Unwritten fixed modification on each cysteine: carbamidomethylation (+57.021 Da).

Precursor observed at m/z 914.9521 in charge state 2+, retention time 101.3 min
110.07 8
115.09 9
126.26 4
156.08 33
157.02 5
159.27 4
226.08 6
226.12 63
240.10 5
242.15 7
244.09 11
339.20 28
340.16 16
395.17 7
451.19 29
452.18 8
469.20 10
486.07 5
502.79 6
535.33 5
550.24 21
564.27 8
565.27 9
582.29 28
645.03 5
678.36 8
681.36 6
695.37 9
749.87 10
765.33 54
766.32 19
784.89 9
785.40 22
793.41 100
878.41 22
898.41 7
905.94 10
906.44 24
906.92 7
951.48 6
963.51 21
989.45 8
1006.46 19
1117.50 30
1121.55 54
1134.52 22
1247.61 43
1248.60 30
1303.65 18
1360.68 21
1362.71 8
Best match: ENPQLLQQISQHQEH - 99%
Modifications: none; Formula: C77H121N25O27; Monoisotopic mass: 1827.8864 Da; Mass error: +1.8 ppm; From protein: UV excision repair protein RAD23 homolog B (RAD23B, P54727); Protein's organism: Homo sapiens
Explained peaks: 110.07 Imm-H; 156.08 y1; 226.08 b2-H2O; 226.12 int(PQ); 242.15 int(QL); 244.09 b2; 339.20 int(PQL); 340.16 int(NPQ); 395.17 y3-H2O; 451.19 b4-H2O; 452.18 b4-NH3; 469.20 b4; 550.24 y4; 564.27 b5-H2O; 565.27 b5-NH3; 582.29 b5; 678.36 b6-NH3; 695.37 b6; 765.33 y6; 784.89 y13-NH3 2+; 793.41 y13 2+; 878.41 y7; 905.94 precursor-H2O 2+; 906.44 precursor-NH3 2+; 951.48 b8; 989.45 y8-NH3; 1006.46 y8; 1117.50 y9-NH3; 1134.52 y9; 1247.61 y10; 1360.68 y11

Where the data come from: Organism: Homo sapiens. Experimental condition: method: Q Exactive, LC-MS/MS. Precursor fragmentation: HCD.